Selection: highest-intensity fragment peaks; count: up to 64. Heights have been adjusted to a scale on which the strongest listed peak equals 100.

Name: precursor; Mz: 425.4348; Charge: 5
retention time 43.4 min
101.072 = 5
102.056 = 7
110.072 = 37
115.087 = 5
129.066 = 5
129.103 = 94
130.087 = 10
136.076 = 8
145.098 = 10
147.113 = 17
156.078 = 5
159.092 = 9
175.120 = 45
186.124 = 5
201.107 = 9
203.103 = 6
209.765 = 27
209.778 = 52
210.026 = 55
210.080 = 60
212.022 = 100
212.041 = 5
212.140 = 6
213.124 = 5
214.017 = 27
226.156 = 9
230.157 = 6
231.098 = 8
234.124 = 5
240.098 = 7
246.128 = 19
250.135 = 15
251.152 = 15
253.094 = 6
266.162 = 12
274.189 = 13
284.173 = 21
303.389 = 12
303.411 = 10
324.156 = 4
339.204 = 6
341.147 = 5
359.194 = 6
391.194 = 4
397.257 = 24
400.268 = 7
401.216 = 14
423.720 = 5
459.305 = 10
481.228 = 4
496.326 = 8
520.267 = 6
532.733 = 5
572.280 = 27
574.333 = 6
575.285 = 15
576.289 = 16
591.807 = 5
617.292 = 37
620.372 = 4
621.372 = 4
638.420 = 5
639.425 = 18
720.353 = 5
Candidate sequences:
#1 KTEPKPERHPPQDSVLHK	90%
PTMs: none; Chemical formula: C93H151N29O28; Calculated mass: 2122.1283 Da; Error: +4.4 ppm; Intensity explained: 25%; Bonds covered: 5 of 17; Protein's organism: Drosophila melanogaster; Residues the ladder does not order: K1-E3, P4-S14
Matched peaks: 147.113 (y1) | 284.173 (y2) | 397.257 (y3) | 496.326 (y4) | 359.194 (b3) | 129.103 (y1-18) | 130.087 (y1-17) | 266.162 (y2-18) | 212.140 (b2-18) | 213.124 (b2-17) | 101.072 (immonium Q) | 102.056 (immonium E) | 110.072 (immonium H)

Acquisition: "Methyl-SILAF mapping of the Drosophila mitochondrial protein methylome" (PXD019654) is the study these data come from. The sample was obtained from Drosophila melanogaster. Cleaved with trypsin. Fragmentation technique: HCD.